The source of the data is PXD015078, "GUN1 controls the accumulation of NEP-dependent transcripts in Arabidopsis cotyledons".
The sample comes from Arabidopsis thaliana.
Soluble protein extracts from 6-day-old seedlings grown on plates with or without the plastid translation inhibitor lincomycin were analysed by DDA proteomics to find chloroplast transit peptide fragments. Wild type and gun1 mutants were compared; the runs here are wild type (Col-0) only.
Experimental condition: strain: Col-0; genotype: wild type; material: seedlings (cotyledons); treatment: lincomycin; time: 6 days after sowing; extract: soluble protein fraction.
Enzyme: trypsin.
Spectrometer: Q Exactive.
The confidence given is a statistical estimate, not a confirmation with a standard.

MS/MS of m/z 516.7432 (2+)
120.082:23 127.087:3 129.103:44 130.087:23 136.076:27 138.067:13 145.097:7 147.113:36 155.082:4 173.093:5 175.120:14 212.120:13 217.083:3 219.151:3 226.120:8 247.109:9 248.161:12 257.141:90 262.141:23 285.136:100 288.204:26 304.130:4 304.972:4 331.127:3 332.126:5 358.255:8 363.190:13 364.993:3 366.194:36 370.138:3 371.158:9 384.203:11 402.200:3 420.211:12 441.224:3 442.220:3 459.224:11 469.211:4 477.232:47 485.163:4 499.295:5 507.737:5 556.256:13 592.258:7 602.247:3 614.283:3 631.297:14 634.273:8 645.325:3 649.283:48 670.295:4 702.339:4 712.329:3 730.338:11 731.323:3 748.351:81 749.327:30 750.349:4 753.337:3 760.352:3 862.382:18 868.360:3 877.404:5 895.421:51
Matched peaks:
* 120.082 = imm F
* 129.103 = y1-H2O
* 130.087 = y1-NH3
* 147.113 = y1
* 217.083 = internal TD
* 257.141 = a2
* 262.141 = y2
* 285.136 = b2
* 331.127 = internal DGGT
* 363.190 = y3
* 366.194 = b3-H2O
* 384.203 = b3
* 402.200 = y4-H2O
* 420.211 = y4
* 441.224 = b4
* 459.224 = y5-H2O
* 477.232 = y5
* 507.737 = prec-H2O 2+
* 556.256 = b5
* 592.258 = y6
* 649.283 = y7
* 670.295 = b7
* 730.338 = y8-H2O
* 731.323 = y8-NH3
* 748.351 = y8
* 753.337 = b8-H2O
* 868.360 = b9-H2O
* 877.404 = y9-H2O
* 895.421 = y9
Assignment: HFVGDGGTDK (prob. 0.99)
Formula: C44H65N13O16; Precursor error: +4.5 ppm; Backbone bonds with an ion: 9 of 9; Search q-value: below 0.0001; Stretches of unproven order: none